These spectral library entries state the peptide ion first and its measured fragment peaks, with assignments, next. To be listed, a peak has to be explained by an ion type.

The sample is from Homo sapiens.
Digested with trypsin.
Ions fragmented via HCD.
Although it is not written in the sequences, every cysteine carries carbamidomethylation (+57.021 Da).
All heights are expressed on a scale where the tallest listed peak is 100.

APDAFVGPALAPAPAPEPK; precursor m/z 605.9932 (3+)
[102.055,18.23%] "imm. E"
[120.081,85.16%] "imm. F"
[129.102,52.38%] "y1-H2O"
[130.086,20.07%] "y1-NH3"
[141.102,56.90%] "a2"
[147.113,31.65%] "y1"
[169.097,59.96%] "b2"
[227.102,18.87%] "int PE"
[244.165,56.13%] "y2"
[284.122,12.69%] "b3"
[319.679,26.33%] "y6++"
[395.192,24.25%] "int PAPE"
[403.720,13.17%] "y8++"
[470.260,56.85%] "y4"
[563.283,14.02%] "int PAPAPE"
[601.297,14.23%] "b6"
[638.351,100.00%] "y6"
[658.318,33.23%] "b7"
[709.388,16.22%] "y7"
[806.441,79.48%] "y8"
[826.408,51.73%] "b9"
[939.487,14.73%] "b10"
Estimated confidence: 99%

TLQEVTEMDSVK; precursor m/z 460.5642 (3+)
[101.072,33.74%] "imm. Q"
[102.056,41.79%] "imm. E"
[104.054,19.76%] "imm. M"
[129.103,47.42%] "y1-H2O"
[130.087,35.44%] "y1-NH3"
[147.113,61.06%] "y1"
[187.145,100.00%] "a2"
[201.125,11.29%] "int VT"
[203.104,17.73%] "int TE-CO"
[213.088,17.89%] "int TE-H2O"
[215.140,32.71%] "b2"
[231.098,21.32%] "int TE"
[240.098,13.40%] "int QE-H2O"
[246.182,17.25%] "y2"
[258.109,58.50%] "int QE"
[326.172,18.31%] "b3-NH3"
[333.215,40.52%] "y3"
[343.198,28.86%] "b3"
[357.178,13.64%] "int QEV"
[448.241,49.02%] "y4"
[472.242,47.53%] "b4"
[553.297,13.19%] "b5-H2O"
[579.282,86.56%] "y5"
[690.314,15.78%] "y6-H2O"
[708.325,54.22%] "y6"
[809.374,37.94%] "y7"
Estimated confidence: 99%

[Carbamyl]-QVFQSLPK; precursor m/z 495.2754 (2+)
[120.081,45.36%] "imm. F"
[129.103,27.29%] "y1-H2O"
[130.087,63.43%] "y1-NH3"
[144.077,34.45%] "a1"
[147.113,24.82%] "y1"
[172.072,100.00%] "b1"
[183.113,8.61%] "int SL-H2O"
[201.124,3.90%] "int SL"
[226.154,14.78%] "y2-H2O"
[244.166,96.88%] "y2"
[254.114,19.06%] "b2-NH3"
[271.140,15.50%] "b2"
[276.135,11.66%] "int FQ"
[345.157,8.45%] "int FQS-H2O"
[357.250,3.54%] "y3"
[363.168,4.15%] "int FQS"
[401.183,6.95%] "b3-NH3"
[444.284,15.69%] "y4"
[555.316,7.33%] "y5-NH3"
[572.340,19.87%] "y5"
[719.412,36.79%] "y6"
[818.484,19.29%] "y7"
Estimated confidence: 99%